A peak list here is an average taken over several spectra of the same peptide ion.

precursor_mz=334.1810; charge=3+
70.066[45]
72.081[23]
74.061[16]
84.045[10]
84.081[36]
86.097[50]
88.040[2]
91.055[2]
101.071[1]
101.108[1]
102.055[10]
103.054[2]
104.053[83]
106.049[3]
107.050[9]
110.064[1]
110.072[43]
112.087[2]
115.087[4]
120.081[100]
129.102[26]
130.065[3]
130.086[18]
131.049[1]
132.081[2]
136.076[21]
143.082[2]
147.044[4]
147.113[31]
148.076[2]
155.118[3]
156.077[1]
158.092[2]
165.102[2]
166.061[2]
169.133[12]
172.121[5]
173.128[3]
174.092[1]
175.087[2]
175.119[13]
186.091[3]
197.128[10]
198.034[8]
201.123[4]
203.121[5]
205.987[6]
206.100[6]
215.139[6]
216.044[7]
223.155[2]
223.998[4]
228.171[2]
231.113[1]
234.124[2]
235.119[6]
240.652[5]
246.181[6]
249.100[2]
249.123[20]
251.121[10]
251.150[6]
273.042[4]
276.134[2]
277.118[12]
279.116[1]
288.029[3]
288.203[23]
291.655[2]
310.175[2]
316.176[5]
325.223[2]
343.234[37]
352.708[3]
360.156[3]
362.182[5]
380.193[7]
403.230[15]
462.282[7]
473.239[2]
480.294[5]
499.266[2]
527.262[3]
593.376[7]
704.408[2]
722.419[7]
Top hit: MFEIHPVK (prob. 0.99)
Mods: none
Chemical formula: C47H73N11O11S
Backbone bonds with an ion: 6 of 7
Residues whose order the peaks leave open: M1-F2
Matched peaks:
mz,ion
120.081,imm. F
104.053,imm. M
86.097,imm. L/I
70.066,imm. P
110.072,imm. H
343.234,y3
84.081,imm. K-NH3
147.113,y1
129.102,y1-H2O
72.081,imm. V
249.123,int(FE-CO)
130.086,y1-NH3
74.061,y1++
277.118,int(FE)
169.133,int(PV-CO)
251.121,a2
84.045,imm. E-H2O
102.055,imm. E
197.128,int(PV)
593.376,y5
380.193,int(EIH)
462.282,y4-H2O
722.419,y6
246.181,y2
235.119,int(HP)
251.150,int(IH)
240.652,y4++
362.182,int(EIH-H2O)
480.294,y4
172.121,y3++
527.262,int(FEIH)
352.708,y6-H2O++
325.223,y3-H2O
223.155,int(IH-CO)
704.408,y6-H2O
228.171,y2-H2O
279.116,b2
101.108,imm. K

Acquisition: Source species: Escherichia coli. Peptides were fragmented with HCD.